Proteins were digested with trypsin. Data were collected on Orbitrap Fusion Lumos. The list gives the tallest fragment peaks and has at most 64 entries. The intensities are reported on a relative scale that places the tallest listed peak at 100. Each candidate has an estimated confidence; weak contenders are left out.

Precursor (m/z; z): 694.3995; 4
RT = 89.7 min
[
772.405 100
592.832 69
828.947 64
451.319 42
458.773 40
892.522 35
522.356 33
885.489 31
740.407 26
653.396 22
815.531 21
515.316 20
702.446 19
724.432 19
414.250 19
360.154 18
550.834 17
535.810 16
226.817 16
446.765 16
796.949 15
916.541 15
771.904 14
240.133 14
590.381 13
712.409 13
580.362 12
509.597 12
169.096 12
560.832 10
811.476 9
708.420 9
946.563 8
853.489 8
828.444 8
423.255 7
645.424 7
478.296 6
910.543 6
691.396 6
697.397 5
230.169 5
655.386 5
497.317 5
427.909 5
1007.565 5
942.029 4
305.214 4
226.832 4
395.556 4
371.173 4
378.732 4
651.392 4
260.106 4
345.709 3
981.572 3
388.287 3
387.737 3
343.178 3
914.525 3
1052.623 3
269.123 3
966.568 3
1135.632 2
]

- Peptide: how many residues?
  Its length is 17 residues.

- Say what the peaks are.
  451.319 (y1 +K(+304.21)), 522.356 (y2 +A), 653.396 (y3 +M), 724.432 (y4 +A), 892.522 (y6 +PA), 446.765 (y6^2+), 478.296 (b3^2+ +(+304.21)-M(+15.99)K(+304.21)A), 535.810 (b4^2+ +D), 592.832 (b5^2+ +N), 772.405 (b8^2+ +PFD), 828.947 (b9^2+ +L), 885.489 (b10^2+ +L), 942.029 (b11^2+ +L), 169.096 (int. PA), 240.133 (int. PAA), 360.154 (int. PFD), 371.173 (int. PAAM), 305.214 (whole tag)

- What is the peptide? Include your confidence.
  (+304.21)-M(+15.99)K(+304.21)ADNPFDLLLPAAMAK(+304.21)
How sure: near certain, 99%

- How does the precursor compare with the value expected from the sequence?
  Error in ppm: -0.1 (calculated m/z 694.3996).